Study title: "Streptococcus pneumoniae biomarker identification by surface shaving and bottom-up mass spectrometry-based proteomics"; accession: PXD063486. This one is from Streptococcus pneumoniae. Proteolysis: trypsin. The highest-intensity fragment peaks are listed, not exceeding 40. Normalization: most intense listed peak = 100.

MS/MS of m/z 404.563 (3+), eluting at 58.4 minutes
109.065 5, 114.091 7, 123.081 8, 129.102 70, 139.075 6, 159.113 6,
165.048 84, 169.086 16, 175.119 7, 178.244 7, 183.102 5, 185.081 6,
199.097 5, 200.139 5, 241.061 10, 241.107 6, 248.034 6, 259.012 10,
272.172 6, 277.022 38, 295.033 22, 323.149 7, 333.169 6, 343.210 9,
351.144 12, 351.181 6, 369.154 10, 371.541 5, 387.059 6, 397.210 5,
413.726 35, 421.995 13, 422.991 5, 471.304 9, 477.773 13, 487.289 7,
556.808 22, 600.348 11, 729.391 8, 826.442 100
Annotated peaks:
mz,ion
175.119,y1 +R
272.172,y2 +P
343.210,y3 +A
471.304,y4 +K
600.348,y5 +E
729.391,y6 +E
826.442,y7 +P
413.726,y7++
477.773,y8++ +K
556.808,y10++ +SA
371.541,y10+++
159.113,a2
Ranked matches: {"VSAKPEEKAPR": "secure"}
Modifications: none
Observed mass: 1210.667 Da
Stretches of unproven order: S2-A3